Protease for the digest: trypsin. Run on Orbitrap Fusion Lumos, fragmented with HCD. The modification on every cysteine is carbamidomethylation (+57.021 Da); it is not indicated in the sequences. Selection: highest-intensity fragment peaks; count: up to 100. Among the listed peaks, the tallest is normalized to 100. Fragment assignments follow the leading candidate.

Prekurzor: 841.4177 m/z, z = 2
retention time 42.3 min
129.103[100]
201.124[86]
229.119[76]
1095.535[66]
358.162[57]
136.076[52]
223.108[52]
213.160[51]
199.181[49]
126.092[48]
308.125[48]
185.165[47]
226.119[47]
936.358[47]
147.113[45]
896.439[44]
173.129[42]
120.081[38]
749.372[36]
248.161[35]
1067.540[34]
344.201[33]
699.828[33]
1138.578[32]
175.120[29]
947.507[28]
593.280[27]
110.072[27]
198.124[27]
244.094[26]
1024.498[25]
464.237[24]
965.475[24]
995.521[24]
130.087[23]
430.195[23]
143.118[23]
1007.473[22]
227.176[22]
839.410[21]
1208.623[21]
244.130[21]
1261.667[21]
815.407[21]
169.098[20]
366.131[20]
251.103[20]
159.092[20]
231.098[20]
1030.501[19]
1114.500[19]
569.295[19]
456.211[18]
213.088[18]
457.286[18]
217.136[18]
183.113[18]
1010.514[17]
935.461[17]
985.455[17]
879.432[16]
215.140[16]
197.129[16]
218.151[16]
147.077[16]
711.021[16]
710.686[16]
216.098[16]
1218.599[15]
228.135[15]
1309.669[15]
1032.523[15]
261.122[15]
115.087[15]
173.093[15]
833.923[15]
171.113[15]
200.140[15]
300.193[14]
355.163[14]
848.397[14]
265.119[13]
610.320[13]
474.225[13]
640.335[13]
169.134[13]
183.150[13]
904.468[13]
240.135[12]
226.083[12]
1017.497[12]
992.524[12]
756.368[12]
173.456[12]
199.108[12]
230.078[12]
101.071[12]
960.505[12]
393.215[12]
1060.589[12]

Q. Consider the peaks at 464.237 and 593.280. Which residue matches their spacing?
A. The residue mass of glutamate (E) is 129.043, which matches the gap of 129.043.

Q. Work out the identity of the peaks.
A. {"imm. Q": 101.071, "a2": 115.087, "imm. F": 120.081, "y1-H2O": 129.103, "y1-NH3": 130.087, "y1": 147.113, "b3-H2O": 226.119, "b3": 244.130, "y2": 248.161, "b4-H2O": 355.163, "b5-H2O": 456.211, "y4": 464.237, "b5": 474.225, "b6-H2O": 569.295, "y5": 593.280, "b7-H2O": 640.335, "y7": 749.372, "y8": 896.439, "y9-NH3": 1007.473, "y9": 1024.498, "y10": 1095.535, "y11": 1208.623, "b12": 1218.599, "y12": 1309.669}

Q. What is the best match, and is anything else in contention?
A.
- AATETLAQFGVESETK, very high, 99%

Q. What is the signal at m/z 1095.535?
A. It is y10 at m/z 1095.535: the last 10 residues (AQFGVESETK), charge 1+.

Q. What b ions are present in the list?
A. b3, b5 and b12.

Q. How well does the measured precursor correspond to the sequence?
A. The computed m/z is 841.4176; the error is therefore +0.1 ppm.